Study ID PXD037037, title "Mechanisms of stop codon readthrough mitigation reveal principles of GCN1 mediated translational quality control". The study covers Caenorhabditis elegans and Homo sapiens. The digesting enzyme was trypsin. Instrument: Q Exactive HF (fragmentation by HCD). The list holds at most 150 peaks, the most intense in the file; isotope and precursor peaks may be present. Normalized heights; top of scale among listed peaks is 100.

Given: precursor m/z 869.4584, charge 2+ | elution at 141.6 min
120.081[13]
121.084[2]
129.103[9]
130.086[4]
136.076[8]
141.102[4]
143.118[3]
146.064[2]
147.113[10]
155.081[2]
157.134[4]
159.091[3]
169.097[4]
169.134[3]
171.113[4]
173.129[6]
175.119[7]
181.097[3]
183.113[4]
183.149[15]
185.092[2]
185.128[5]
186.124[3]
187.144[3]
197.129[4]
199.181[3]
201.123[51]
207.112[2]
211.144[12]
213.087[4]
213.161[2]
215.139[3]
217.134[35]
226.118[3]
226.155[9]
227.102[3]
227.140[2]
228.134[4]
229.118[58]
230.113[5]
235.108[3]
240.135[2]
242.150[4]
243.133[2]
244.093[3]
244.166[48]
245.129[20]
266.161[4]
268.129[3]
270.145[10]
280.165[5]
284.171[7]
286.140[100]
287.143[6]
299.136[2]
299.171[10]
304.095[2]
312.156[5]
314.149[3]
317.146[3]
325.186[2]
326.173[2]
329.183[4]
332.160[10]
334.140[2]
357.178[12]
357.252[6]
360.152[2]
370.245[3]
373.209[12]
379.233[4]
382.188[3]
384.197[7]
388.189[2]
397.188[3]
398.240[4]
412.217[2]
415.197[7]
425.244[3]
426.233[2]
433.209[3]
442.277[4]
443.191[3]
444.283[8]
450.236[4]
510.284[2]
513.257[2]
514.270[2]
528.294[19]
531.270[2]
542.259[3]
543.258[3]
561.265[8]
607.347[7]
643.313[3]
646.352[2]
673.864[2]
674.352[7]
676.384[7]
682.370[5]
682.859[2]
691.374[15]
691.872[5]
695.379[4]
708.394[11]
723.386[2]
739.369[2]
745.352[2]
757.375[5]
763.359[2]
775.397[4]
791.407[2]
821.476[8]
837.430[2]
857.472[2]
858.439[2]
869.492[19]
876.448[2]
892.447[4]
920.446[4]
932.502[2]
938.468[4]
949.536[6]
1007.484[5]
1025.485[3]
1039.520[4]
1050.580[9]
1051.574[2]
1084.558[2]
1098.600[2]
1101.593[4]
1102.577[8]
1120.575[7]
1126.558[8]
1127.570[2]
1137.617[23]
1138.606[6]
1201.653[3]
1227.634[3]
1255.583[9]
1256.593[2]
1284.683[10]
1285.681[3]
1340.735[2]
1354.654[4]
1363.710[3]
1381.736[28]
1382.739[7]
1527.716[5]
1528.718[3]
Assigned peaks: 147.113 = y1 +K, 244.166 = y2 +P, 357.252 = y3 +L, 444.283 = y4 +S, 607.347 = y5 +Y, 708.394 = y6 +T, 821.476 = y7 +L, 949.536 = y8 +Q, 1050.580 = y9 +T, 1137.617 = y10 +S, 1284.683 = y11 +F, 1381.736 = y12 +P, 691.374 = y12^2, 229.118 = b2 +DL, 286.140 = b3 +G, 357.178 = b4 +A, 129.103 = y1-18, 130.086 = y1-17, 226.155 = y2-18, 227.140 = y2-17, 932.502 = y8-17, 682.370 = y12-18^2, 682.859 = y12-17^2, 268.129 = b3-18, 201.123 = a2, 329.183 = a4, 141.102 = internal AP-28, 143.118 = internal LG-28, 169.097 = internal AP, 171.113 = internal LG, 183.149 = internal LP-28, 187.144 = internal LT-28, 197.129 = internal LT-18, 207.112 = internal FS-28, 211.144 = internal LP, 215.139 = internal LT, 217.134 = internal PF-28, 226.118 = internal GAP, 230.113 = internal TQ, 235.108 = internal FS, 242.150 = internal QL, 245.129 = internal PF, 299.136 = internal STQ-18, 314.149 = internal PFS-18, 317.146 = internal STQ, 332.160 = internal PFS, 433.209 = internal PFST, 561.265 = internal PFSTQ, 674.352 = internal PFSTQL, 120.081 = F immonium, 136.076 = Y immonium, 121.084 = F immonium+i, 287.143 = b3+i, 691.872 = y12^2+i, 1285.681 = y11+i, 1382.739 = y12+i
Putative peptide: DLGAPFSTQLTYSLPK (99%)
Mods: none
Protein's organism: Caenorhabditis elegans
Residues the ladder does not order: D1-L2